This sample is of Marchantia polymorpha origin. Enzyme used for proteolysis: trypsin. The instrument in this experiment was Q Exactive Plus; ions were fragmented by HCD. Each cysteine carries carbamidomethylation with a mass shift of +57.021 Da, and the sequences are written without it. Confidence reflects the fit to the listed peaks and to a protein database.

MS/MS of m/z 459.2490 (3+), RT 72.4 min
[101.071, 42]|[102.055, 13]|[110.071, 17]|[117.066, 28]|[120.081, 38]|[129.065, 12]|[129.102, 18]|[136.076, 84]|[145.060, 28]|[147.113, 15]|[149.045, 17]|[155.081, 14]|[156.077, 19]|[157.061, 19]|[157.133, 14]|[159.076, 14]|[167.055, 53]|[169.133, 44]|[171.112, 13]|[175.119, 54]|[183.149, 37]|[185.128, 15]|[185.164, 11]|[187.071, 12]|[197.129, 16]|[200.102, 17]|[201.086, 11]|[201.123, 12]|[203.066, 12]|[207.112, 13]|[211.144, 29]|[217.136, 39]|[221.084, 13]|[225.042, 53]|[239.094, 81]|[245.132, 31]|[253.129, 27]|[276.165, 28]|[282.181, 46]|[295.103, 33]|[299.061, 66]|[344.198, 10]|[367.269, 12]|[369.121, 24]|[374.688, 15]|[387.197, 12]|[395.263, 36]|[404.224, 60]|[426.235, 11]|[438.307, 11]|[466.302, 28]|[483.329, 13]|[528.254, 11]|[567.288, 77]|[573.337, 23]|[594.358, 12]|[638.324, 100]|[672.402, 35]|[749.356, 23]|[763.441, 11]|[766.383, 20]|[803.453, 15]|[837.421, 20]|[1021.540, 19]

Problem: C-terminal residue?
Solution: Arginine, written R.

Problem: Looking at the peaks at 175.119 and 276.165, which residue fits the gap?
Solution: With a residue mass of 101.048, threonine (T) matches the gap of 101.046.

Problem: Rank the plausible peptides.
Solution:
1. GSPLALAQAYQTR (very strong, 99%)

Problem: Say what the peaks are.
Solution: 101.071 immonium Q | 117.066 a2 | 136.076 immonium Y | 145.060 b2 | 175.119 y1 | 276.165 y2 | 282.181 PLA internal | 374.688 y6-H2O^2+ | 387.197 y3-NH3 | 395.263 PLAL internal | 404.224 y3 | 426.235 b5 | 466.302 PLALA internal | 567.288 y4 | 594.358 PLALAQ internal | 638.324 y5 | 749.356 y6-NH3 | 766.383 y6 | 837.421 y7 | 1021.540 y9